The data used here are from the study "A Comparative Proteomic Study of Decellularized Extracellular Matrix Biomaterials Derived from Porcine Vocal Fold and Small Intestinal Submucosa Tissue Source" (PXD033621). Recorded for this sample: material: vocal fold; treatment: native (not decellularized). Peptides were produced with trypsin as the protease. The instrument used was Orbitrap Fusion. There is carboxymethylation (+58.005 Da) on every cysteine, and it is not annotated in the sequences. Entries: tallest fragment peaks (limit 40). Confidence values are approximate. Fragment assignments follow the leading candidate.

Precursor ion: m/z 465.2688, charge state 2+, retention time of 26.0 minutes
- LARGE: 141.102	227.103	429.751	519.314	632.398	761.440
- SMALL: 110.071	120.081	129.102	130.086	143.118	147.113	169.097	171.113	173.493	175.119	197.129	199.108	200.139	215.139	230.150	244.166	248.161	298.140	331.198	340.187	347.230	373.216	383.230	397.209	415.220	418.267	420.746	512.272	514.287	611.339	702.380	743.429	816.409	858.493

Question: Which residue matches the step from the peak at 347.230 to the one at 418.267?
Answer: The spacing of 71.037 matches alanine (A), whose residue mass is 71.037.

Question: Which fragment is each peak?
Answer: 429.751 y8++ | 761.440 y7 | 632.398 y6 | 141.102 a2 | 519.314 y5 | 227.103 internal PE | 169.097 b2 | 248.161 y2 | 129.102 y1-H2O | 199.108 internal PE-CO | 298.140 b3 | 147.113 y1 | 420.746 y8-H2O++ | 340.187 internal PEI | 418.267 y4 | 743.429 y7-H2O | 347.230 y3 | 858.493 y8 | 130.086 y1-NH3 | 512.272 b5 | 415.220 internal EITA | 171.113 internal AV | 611.339 internal PEITAV | 197.129 internal IT-H2O | 143.118 internal AV-CO | 230.150 y2-H2O | 215.139 internal IT

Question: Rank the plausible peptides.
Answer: APEITAVTK
ID confidence: near certain, 99%